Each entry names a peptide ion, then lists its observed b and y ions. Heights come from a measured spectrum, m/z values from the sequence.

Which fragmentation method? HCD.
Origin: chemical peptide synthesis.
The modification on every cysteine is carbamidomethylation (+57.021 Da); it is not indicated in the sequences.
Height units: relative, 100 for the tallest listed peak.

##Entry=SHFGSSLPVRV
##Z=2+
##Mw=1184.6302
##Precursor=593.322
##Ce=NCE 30
[225.098,100] b2; [961.547,79] y9; [814.478,50] y8; [372.167,33] b3; [549.806,15] y10++; [470.309,10] y4;
[757.457,8] y7; [670.425,6] y6; [118.086,5] y1; [429.188,4] b4; [534.783,4] b10++; [583.393,4] y5;
[274.187,2] y2; [516.220,2] b5; [716.336,2] b7
END

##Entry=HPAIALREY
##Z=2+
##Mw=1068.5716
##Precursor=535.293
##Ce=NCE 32
[932.520,100] y8; [835.467,69] y7; [235.119,51] b2; [764.430,50] y6; [651.346,30] y5; [466.764,29] y8++;
[444.756,25] b8++; [182.081,8] y1; [580.309,8] y4; [380.235,3] b7++; [306.156,2] b3; [419.240,1] b4
END

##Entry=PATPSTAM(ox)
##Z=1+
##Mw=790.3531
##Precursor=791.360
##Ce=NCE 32
[522.223,100] y5; [270.145,21] b3; [623.271,18] y6; [166.053,12] y1; [237.090,11] y2; [169.097,10] b2;
[338.138,9] y3; [626.314,8] b7; [425.170,6] y4; [454.230,6] b5; [555.277,4] b6
END

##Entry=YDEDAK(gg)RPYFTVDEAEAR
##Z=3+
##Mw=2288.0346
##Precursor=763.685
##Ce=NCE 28
[1005.979,100] y16++; [941.458,88] y15++; [1063.493,82] y17++; [690.305,80] y6; [883.945,73] y14++; [279.098,61] b2;
[727.357,60] y12++; [890.421,55] y8; [848.426,50] y13++; [789.374,44] y7; [575.278,35] y5; [246.156,26] y2;
[1037.490,24] y9; [446.236,18] y4; [523.167,14] b4; [700.318,14] b10++; [750.841,14] b11++; [408.140,13] b3;
[992.443,13] b7; [1297.606,12] y11; [496.725,10] b7++; [626.783,10] b9++; [649.307,7] y11++; [800.376,7] b12++;
[594.204,6] b5; [836.342,6] b6; [175.119,5] y1; [375.199,5] y3; [857.889,5] b13++; [1200.553,4] y10;
[1252.559,4] b9; [1022.450,3] b16++; [1399.628,3] b10; [445.714,2] y8++; [545.252,2] b8++; [922.410,2] b14++;
[1089.496,2] b8; [395.190,1] y7++; [519.249,1] y9++
END

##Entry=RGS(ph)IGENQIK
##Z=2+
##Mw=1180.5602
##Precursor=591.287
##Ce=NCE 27
[922.378,100] b8; [147.113,64] y1; [1035.462,59] b9; [680.276,41] b6; [461.693,37] b8++; [260.197,35] y2;
[801.446,35] y7; [502.298,30] y4; [688.362,27] y6; [794.319,24] b7; [214.130,20] b2; [381.128,17] b3;
[551.234,12] b5; [397.663,10] b7++; [388.255,8] y3
END